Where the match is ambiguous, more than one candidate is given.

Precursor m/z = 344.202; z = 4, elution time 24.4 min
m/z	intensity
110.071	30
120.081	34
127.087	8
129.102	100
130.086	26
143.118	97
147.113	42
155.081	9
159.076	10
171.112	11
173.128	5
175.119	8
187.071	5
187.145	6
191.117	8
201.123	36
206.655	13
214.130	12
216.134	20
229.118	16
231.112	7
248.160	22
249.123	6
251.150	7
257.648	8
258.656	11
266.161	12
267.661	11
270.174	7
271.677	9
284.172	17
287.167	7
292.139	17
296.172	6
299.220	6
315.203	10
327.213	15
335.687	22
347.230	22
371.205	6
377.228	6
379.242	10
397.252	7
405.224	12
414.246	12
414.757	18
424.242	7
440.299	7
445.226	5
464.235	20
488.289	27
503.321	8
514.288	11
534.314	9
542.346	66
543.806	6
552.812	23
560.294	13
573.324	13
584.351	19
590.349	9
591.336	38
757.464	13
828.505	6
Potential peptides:
1) GIVEFASKPAARK [0.99]
Mods: none
Explained intensity: 46%
Order not shown by the fragments: G1-I2, S7-K8, P9-R12
Fragment annotation:
129.102 → y_1-H2O
143.118 → a_2
542.346 → y_5
147.113 → y_1
120.081 → imm F
488.289 → y_9++
130.086 → y_1-NH3
552.812 → y_10++
414.757 → y_8++
327.213 → y_6-NH3++
757.464 → y_7
171.112 → b_2
379.242 → y_7++
271.677 → y_5++
828.505 → y_8
543.806 → y_10-H2O++

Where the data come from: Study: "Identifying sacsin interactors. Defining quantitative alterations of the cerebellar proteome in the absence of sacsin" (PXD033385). The study covers Homo sapiens and Mus musculus. The study asks what sacsin, the protein lost in the neurodegenerative ataxia ARSACS, does in neurons. Endogenous sacsin was immunoprecipitated from SH-SY5Y cells differentiated into neurons, with SACS knockout cells as the negative control, to find its interactors. Label-free proteomics compared cerebella of 5-month-old Sacs knockout and wild-type mice (3 each, each injected twice). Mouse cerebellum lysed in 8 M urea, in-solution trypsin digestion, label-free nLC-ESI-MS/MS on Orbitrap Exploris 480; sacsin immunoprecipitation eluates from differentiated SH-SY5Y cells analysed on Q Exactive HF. Recorded for this sample: strain: C57BL/6; material: cerebellum; genotype: Sacs knockout; extract: whole tissue lysate (8 M urea); method: Orbitrap Exploris 480. Proteins were subjected to digestion with trypsin. The technique used to fragment the peptides was HCD.